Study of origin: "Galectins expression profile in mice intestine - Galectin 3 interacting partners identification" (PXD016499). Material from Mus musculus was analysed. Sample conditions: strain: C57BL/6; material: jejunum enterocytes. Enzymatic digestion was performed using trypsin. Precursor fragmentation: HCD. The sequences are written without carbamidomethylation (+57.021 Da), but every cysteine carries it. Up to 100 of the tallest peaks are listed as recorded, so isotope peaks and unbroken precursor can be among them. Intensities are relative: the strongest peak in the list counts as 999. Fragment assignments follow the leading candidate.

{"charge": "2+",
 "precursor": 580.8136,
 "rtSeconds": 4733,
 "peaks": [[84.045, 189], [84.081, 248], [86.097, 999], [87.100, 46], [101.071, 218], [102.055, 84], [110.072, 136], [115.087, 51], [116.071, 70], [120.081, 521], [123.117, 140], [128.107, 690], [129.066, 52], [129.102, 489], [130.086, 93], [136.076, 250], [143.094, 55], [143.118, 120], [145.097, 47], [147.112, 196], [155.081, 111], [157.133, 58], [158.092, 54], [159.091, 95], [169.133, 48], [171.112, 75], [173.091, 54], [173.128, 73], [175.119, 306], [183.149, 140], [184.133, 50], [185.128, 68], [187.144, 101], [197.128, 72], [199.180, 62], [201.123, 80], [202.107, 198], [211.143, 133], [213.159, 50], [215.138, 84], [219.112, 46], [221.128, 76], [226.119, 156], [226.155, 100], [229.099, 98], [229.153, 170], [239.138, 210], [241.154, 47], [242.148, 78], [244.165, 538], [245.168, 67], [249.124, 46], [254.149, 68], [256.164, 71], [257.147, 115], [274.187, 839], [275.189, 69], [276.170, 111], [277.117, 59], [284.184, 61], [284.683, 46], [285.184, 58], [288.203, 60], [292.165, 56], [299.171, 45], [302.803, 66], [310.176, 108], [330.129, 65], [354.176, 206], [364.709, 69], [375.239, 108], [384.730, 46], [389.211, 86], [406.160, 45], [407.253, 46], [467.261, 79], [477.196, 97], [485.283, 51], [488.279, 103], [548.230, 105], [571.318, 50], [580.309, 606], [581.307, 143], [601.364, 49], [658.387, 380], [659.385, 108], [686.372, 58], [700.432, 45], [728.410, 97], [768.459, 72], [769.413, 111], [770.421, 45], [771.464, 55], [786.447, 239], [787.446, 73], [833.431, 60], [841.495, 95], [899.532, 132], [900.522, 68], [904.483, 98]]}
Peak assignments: y1 +K (147.11), y2 +P (244.17), y6 (686.37), y7 +F (833.43), y8 +A (904.48), b2 +[Acetyl]-LT (257.15), y1-H2O (129.10), y1-NH3 (130.09), y2-H2O (226.16), b2-H2O (239.14), b3-H2O (310.18), a1 (128.11), a2 (229.15), internal-EEA (330.13), internal-FEE (406.16), internal-AFEE (477.20), imm E-H2O (84.05), imm K-NH3 (84.08), imm L/I (86.10), imm E (102.06), imm F (120.08), imm L/I isotope (87.10), y2 isotope (245.17)
Best hit: [Acetyl]-LTAFEEAIPK
Probability correct: 55%
Neutral mass: 1159.613 Da